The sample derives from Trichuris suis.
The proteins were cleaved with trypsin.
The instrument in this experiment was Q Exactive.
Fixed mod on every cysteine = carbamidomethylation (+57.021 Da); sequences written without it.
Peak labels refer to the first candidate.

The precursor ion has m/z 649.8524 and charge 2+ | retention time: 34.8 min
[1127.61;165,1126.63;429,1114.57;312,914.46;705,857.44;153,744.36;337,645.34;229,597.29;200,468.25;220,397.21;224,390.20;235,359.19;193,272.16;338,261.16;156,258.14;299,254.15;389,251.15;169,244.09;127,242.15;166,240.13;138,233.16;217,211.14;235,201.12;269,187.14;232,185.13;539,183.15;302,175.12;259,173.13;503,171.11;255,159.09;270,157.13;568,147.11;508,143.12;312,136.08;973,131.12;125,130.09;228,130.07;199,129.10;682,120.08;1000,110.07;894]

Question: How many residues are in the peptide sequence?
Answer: The peptide has 12 residues.

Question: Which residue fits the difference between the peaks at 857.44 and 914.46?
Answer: They sit 57.02 apart, and that matches glycine (G) (residue mass 57.02).

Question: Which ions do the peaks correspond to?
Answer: 120.08 [immonium F], 129.10 [y1-H2O], 130.09 [y1-NH3], 136.08 [immonium Y], 143.12 [internal-LG-CO], 147.11 [y1], 157.13 [a2], 171.11 [internal-LG], 173.13 [internal-SL-CO], 185.13 [b2], 201.12 [internal-SL], 233.16 [internal-LF-CO], 240.13 [internal-SLG-H2O], 254.15 [b3-H2O], 258.14 [internal-SLG], 261.16 [internal-LF], 272.16 [b3], 397.21 [y3], 468.25 [y4], 597.29 [y5], 744.36 [y6], 857.44 [y7], 914.46 [y8], 1114.57 [y10]

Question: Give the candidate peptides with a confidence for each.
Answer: LASLGLFEASYK (confidence 99%)